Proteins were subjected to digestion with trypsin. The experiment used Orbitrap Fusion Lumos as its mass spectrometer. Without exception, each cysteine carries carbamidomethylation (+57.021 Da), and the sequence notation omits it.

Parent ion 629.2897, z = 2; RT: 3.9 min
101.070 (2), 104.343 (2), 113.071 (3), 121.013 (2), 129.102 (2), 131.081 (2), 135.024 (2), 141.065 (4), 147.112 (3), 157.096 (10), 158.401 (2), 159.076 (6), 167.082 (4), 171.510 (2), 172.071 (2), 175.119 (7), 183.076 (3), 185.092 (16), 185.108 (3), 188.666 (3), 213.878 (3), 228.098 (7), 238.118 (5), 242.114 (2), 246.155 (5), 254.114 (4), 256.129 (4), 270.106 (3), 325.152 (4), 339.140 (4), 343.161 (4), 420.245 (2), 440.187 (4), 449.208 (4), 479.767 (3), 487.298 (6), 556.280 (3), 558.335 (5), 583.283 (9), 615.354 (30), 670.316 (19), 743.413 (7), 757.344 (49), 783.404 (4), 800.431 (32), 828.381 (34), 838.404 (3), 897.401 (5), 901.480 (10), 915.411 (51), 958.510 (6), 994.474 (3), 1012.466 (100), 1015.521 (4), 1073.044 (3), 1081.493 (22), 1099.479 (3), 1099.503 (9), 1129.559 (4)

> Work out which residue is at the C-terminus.
R = arginine.

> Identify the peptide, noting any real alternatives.
ASSPSASSSSSFR - high

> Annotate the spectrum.
1012.466 (y10) | 915.411 (y9) | 757.344 (y7) | 828.381 (y8) | 1081.493 (y11-H2O) | 670.316 (y6) | 185.092 (internal SP) | 157.096 (internal SP-CO) | 1099.503 (y11) | 583.283 (y5) | 228.098 (b3-H2O) | 175.119 (y1) | 159.076 (b2) | 897.401 (y9-H2O) | 238.118 (internal PSA-H2O) | 141.065 (b2-H2O) | 167.082 (internal SP-H2O) | 256.129 (internal PSA) | 325.152 (b4-H2O) | 449.208 (y9-H2O 2+) | 343.161 (b4) | 131.081 (a2)

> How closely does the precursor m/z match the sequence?
Against the calculated m/z of 629.2889, the error is +1.2 ppm.

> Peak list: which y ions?
y1, y5, y6, y7, y8, y9, y10 and y11.

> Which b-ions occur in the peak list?
b2 and b4.

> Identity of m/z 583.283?
m/z 583.283 represents y5, namely the last 5 residues (SSSFR), charge 1+.